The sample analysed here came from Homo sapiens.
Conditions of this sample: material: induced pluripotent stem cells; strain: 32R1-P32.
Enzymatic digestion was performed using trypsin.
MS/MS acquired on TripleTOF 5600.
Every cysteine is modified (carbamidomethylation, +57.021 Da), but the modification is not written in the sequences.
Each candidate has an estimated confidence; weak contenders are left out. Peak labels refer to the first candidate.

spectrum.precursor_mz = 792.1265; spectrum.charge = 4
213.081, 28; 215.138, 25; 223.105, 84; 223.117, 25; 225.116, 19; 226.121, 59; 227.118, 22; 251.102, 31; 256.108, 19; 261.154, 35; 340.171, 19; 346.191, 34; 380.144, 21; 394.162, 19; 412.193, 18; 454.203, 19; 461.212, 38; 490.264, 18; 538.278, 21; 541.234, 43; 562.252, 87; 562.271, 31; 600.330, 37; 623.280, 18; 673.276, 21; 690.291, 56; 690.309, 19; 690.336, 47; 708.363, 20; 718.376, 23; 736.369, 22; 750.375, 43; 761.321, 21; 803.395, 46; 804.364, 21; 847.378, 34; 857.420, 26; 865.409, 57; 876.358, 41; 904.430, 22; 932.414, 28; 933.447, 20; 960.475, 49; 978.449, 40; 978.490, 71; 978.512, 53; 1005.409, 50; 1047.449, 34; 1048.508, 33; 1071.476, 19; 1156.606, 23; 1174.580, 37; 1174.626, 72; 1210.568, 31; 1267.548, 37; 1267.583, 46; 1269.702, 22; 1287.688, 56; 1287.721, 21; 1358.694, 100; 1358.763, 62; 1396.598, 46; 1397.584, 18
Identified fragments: y4 461.212 | y5 +T 562.252 | y6 +Q 690.309 | y7 +L 803.395 | y11 1267.548 | y12 +E 1396.598 | b7 736.369 | b8 +E 865.409 | b9 +L 978.490 | b10 2+ +P 538.278 | b11 +V 1174.626 | b12 +L 1287.688 | y12-NH3 2+ 690.291 | b8-H2O 847.378 | b9-H2O 960.475 | b11-H2O 1156.606 | b12-H2O 1269.702 | a2 215.138 | a7 708.363 | PQWEGY internal 761.321
Interpretation: ELDALGHELPVLAPQWEGYDELQTDGNR 90%
Modified residues: none
Share of listed intensity explained: 36%
Bond coverage: 12 of 27
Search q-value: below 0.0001
From protein: BH3-interacting domain death agonist (BID, P55957)
Location: 36-63
Taxon: Homo sapiens
Order not shown by the fragments: E1-H7, A13-W16, G18-E21, D25-R28